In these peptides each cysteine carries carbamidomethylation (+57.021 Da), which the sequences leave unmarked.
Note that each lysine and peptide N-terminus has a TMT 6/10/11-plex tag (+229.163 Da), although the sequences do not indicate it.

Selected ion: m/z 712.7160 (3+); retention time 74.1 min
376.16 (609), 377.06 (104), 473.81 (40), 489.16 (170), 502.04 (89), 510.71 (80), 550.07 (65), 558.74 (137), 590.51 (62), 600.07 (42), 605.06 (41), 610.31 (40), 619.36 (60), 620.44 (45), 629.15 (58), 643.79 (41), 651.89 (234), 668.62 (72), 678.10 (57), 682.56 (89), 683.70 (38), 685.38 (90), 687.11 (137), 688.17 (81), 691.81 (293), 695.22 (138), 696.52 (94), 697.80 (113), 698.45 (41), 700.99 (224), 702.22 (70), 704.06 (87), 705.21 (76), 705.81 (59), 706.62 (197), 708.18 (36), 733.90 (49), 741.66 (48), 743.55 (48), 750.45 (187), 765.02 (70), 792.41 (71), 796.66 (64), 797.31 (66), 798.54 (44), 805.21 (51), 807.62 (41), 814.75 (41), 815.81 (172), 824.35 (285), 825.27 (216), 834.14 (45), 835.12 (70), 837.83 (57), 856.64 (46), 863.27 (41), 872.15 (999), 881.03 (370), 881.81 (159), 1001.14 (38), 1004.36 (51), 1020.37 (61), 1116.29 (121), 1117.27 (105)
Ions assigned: 376.16: y1; 377.06: y1 13C; 489.16: y2; 502.04: b10^2+; 558.74: b11^2+; 605.06: b5; 651.89: b12^2+; 706.62: parent-H2O^3+; 824.35: b15^2+; 872.15: b16-H2O^2+; 881.03: b16^2+; 1020.37: y6; 1116.29: b11; 1117.27: b11 13C
Best candidate: SGGSSGGNLGLWEDTLK
Assignment confidence: 99%
Runners-up: none close
Molecular formula: C87[13C]8H152N22[15N]2O31
Mass error: -0.1 ppm
Explained intensity: 47%
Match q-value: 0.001
Organism: Mus musculus
Neutral mass: 2135.126 Da
Stretches of unproven order: S1-S5, G6-G10, E13-T15

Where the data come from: The biological material was derived from Mus musculus. Lysates acetone precipitated, reduced, alkylated, trypsin digested, TMT labelled and mixed, high pH reversed-phase fractionated into 24 concatenated fractions; nanoLC C18 on Orbitrap Fusion Lumos in SPS-MS3 mode. The proteins were cleaved with trypsin. The technique used to fragment the peptides was CID. Fragment masses are of low resolution, good to about 0.5 m/z.